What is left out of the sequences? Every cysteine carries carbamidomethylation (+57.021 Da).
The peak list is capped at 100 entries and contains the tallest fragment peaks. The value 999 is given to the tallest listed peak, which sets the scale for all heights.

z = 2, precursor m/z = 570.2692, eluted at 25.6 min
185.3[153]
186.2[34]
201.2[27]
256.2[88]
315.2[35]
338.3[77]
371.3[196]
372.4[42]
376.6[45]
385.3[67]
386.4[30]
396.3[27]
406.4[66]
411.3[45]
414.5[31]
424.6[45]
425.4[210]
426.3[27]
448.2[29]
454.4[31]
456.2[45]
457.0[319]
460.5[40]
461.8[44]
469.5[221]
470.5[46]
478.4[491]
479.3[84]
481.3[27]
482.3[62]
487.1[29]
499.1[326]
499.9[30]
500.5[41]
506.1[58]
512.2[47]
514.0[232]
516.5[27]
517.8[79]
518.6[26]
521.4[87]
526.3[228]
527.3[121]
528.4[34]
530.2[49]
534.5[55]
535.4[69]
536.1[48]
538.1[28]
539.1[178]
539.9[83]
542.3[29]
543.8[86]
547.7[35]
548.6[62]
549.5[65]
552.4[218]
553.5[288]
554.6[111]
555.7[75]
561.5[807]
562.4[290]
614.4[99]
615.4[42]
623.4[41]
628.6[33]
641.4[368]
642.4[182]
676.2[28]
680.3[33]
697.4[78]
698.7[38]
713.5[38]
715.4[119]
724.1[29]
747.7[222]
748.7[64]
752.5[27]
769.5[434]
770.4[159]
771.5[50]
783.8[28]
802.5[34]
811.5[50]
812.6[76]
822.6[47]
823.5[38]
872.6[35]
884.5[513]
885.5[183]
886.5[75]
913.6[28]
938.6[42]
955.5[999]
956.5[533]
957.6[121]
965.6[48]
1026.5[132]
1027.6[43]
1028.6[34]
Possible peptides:
1. LAADQDTSYR (prob. 99%)
Modified residues: none; Formula: C47H74N14O19; Matched intensity: 56%; Bond coverage: 9 of 9; Taxon: Mus musculus; Precursor neutral mass: 1138.524 Da; Residues whose order the peaks leave open: none
Assigned peaks: {"b2": 185.3, "b3": 256.2, "y2": 338.3, "b4": 371.3, "b4 isotope": 372.4, "y3": 425.4, "y3 isotope": 426.3, "y8^2": 478.4, "b5-H2O": 481.3, "b5-NH3": 482.3, "y9^2": 514.0, "y4": 526.3, "precursor-H2O^2": 561.5, "b6": 614.4, "b6 isotope": 615.4, "y5-H2O": 623.4, "y5": 641.4, "y5 isotope": 642.4, "b7-H2O": 697.4, "b7": 715.4, "y6": 769.5, "y6 isotope": 770.4, "b8": 802.5, "y7": 884.5, "y7 isotope": 885.5, "y8": 955.5, "y8 isotope": 956.5, "b9": 965.6, "y9": 1026.5, "y9 isotope": 1027.6}

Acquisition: Species of origin: Mus musculus. The sample: run type: fraction series; material: brain; extract: whole proteome, in-gel tryptic digest; fraction: 2. The digest was prepared with trypsin. Instrument: LTQ Orbitrap, CID. MS2 resolution: low (0.5 m/z tolerance).